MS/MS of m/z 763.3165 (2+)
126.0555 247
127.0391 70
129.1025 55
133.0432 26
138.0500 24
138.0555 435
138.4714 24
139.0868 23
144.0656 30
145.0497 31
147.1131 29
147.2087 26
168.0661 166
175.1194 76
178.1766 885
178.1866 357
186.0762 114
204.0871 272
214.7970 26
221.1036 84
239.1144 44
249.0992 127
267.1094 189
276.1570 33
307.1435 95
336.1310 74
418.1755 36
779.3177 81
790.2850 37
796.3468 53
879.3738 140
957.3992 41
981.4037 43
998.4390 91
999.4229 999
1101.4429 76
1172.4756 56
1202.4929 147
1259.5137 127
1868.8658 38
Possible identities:
#1 EHSAGSC(+57.02)TNFQC(+57.02)K - 0.99
Modifications: carbamidomethylation on C7 and carbamidomethylation on C12; Elemental formula: C60H92N20O23S2; Calculated mass: 1524.6086 Da; Protein match: SPARC-like protein 1 (Sparcl1, P70663); Protein positions: 413-425; Species: Mus musculus; Residues the ladder does not order: E1-H2, G5-S6, C7-Q11
Explained peaks:
147.1131,y1
307.1435,y2
957.3992,y7
1101.4429,y9
1172.4756,y10
1259.5137,y11
267.1094,b2
129.1025,y1-H2O
418.1755,y3-NH3
249.0992,b2-H2O
336.1310,b3-H2O
239.1144,a2
133.0432,immonium C(cam)

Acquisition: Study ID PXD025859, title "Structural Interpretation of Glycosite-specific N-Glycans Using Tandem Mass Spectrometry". Sample details: organism: Mus musculus; material: brain; treatment: fucosidase. Digestion: trypsin. Mass spectrometer: Orbitrap Fusion Lumos. Fragmentation method: HCD.